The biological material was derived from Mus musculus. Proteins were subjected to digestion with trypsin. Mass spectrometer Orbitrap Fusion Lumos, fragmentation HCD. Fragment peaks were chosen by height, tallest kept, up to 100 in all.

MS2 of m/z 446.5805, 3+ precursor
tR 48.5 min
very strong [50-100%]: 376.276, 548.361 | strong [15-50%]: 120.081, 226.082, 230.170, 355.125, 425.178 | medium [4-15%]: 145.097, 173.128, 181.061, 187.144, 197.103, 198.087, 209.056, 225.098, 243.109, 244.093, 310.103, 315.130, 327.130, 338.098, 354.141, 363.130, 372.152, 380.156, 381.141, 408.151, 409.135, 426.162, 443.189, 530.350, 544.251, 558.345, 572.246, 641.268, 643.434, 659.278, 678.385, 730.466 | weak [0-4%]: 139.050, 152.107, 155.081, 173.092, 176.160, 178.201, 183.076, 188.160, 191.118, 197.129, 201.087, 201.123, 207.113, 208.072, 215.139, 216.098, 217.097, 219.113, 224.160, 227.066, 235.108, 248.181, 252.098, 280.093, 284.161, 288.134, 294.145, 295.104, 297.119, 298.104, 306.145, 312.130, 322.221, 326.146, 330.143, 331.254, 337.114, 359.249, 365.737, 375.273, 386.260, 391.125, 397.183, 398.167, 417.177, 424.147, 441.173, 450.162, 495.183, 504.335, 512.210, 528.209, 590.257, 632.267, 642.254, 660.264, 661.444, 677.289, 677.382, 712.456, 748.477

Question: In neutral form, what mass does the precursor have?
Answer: By the relation M = (m/z − 1.00728) × 3, M is 1336.720 Da.

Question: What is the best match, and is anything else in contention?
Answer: QNEAFSLTAK[+229.1629]
Confidence: secure

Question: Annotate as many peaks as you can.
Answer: y(1) = 376.276, y(3) = 548.361, F immonium = 120.081, b(3)-NH3 = 355.125, cleaved tag = 230.170, b(4)-H2O = 425.178, b(2)-NH3 = 226.082, b(2)-H2O = 225.098, b(3)-H2O = 354.141, b(4)-NH3 = 426.162, b(3) = 372.152, TA-CO internal = 145.097, NEA internal = 315.130, NE internal = 244.093, b(2) = 243.109, y(5)-H2O = 730.466, b(4) = 443.189, y(4)-H2O = 643.434, b(5)-H2O = 572.246, SL-CO internal = 173.128, b(6)-H2O = 659.278, y(3)-H2O = 530.350, LT-CO internal = 187.144, FS internal = 235.108, TA internal = 173.092, AF-CO internal = 191.118, EA internal = 201.087, NEA-H2O internal = 297.119, y(5)-H2O^2 = 365.737, FS-H2O internal = 217.097, y(4) = 661.444, NE-CO internal = 216.098, AFS-H2O internal = 288.134, FS-CO internal = 207.113, b(5) = 590.257, TA-H2O internal = 155.081, y(4)-H2O^2 = 322.221, y(1)-NH3 = 359.249, AF internal = 219.113, LT internal = 215.139, b(6) = 677.289, AFS internal = 306.145, EA-H2O internal = 183.076, y(2)^2 = 224.160, LT-H2O internal = 197.129, b(6)-NH3 = 660.264, y(5) = 748.477, SL internal = 201.123

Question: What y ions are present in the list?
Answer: y1, y2, y3, y4 and y5.